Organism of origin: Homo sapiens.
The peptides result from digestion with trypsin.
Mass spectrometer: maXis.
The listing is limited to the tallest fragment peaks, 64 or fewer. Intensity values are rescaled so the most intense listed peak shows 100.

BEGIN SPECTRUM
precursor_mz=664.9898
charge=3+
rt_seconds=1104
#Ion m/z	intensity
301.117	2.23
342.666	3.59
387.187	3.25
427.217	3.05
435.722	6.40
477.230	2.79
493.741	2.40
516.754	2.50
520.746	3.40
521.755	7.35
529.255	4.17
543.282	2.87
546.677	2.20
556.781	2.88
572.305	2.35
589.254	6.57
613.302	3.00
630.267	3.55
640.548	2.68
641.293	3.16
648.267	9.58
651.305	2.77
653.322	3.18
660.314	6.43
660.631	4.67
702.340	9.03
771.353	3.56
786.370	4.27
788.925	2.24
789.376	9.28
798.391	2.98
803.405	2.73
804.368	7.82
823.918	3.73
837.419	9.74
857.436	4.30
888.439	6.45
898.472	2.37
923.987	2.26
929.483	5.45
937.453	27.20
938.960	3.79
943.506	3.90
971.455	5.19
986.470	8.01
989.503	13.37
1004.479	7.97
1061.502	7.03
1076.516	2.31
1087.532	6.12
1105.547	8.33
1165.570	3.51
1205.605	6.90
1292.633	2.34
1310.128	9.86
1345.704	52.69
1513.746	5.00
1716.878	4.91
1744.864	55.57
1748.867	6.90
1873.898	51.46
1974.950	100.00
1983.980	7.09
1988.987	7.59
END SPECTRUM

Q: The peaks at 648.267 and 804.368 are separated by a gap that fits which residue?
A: Observed difference: 156.101. Matching residue: arginine (R). Residue mass: 156.101.

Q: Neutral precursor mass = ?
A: Take the m/z, subtract 1.00728, multiply what remains by 3, and you get 1991.948 Da.

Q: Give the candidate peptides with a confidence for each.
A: C[Carbamidomethyl]RGQSISVTSIRPC[Carbamidomethyl]AAET, probability 99%

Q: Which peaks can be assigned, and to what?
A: 342.666 is b6-H2O 2+, 435.722 is b8-H2O 2+, 493.741 is y9-H2O 2+, 589.254 is b5, 630.267 is y6-H2O, 648.267 is y6, 702.340 is b6, 771.353 is b7-H2O, 786.370 is y7-H2O, 789.376 is b7, 804.368 is y7, 837.419 is b15 2+, 888.439 is b8, 937.453 is b17 2+, 986.470 is y9-H2O, 989.503 is b9, 1004.479 is y9, 1076.516 is b10, 1087.532 is y10-H2O, 1105.547 is y10, 1345.704 is b12, 1716.878 is a16, 1744.864 is b16, 1873.898 is b17

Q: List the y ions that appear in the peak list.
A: y6, y7, y9 and y10.

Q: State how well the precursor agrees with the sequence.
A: Calculation gives m/z 664.9912, hence an error of -2.1 ppm.